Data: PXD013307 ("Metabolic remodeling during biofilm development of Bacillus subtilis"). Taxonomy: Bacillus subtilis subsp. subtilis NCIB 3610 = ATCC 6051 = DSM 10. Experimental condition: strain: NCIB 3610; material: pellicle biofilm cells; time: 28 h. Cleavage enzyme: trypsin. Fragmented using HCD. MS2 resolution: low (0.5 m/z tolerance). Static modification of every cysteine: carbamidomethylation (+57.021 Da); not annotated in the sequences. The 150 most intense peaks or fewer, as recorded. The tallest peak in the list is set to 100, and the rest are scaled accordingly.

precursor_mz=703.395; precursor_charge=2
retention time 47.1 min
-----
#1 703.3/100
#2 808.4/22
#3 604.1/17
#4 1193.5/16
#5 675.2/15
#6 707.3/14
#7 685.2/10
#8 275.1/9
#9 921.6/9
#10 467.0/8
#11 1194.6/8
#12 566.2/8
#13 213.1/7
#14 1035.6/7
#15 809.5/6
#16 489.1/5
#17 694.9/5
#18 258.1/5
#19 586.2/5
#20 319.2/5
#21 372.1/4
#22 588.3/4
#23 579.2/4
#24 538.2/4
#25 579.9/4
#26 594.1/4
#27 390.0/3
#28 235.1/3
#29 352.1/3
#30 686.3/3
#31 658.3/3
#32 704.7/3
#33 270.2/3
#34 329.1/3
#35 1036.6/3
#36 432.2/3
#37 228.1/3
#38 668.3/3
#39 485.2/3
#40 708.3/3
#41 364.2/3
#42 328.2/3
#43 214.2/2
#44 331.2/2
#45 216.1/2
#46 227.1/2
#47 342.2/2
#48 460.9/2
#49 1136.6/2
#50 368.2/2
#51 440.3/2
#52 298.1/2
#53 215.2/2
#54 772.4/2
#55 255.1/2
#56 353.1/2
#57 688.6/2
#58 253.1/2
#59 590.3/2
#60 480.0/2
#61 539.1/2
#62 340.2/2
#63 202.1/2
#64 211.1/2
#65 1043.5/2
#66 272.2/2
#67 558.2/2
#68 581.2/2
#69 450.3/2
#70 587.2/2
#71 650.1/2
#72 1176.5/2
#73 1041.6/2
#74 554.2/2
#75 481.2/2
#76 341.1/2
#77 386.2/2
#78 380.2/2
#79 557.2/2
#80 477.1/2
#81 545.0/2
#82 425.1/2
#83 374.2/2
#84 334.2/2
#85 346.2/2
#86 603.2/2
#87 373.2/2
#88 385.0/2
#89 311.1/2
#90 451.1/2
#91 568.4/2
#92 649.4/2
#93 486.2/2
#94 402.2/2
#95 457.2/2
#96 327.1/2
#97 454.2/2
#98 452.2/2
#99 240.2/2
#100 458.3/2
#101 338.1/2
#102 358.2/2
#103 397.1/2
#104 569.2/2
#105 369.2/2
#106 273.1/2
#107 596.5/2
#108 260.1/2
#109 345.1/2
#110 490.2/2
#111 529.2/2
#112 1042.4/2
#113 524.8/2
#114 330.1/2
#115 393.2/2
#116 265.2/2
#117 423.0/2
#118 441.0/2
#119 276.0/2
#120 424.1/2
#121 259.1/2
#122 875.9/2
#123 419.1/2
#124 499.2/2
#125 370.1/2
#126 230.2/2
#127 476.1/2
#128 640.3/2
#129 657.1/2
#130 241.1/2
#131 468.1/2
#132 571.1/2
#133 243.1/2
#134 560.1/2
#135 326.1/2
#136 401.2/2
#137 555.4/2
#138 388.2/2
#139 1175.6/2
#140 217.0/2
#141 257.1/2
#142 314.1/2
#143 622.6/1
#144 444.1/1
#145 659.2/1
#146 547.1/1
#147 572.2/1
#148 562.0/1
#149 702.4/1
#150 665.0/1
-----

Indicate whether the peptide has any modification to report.
The answer is no.

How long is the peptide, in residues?
14 residues.

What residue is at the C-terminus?
R, that is, arginine.

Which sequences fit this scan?
VIGTNLTGAFLGSR
Confidence: 99%

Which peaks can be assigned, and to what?
213.1 b2, 270.2 b3, 319.2 y3, 432.2 y4, 457.2 a5, 485.2 b5, 579.2 y5, 650.1 y6, 707.3 y7, 708.3 y7 M+1, 808.4 y8, 921.6 y9, 1035.6 y10, 1036.6 y10 M+1, 1136.6 y11, 1175.6 y12-H2O, 1193.5 y12, 1194.6 y12 M+1

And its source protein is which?
Glucose 1-dehydrogenase (gdh, P12310), residues 112 to 125.

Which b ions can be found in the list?
b2, b3 and b5.

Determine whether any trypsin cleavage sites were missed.
Zero missed sites.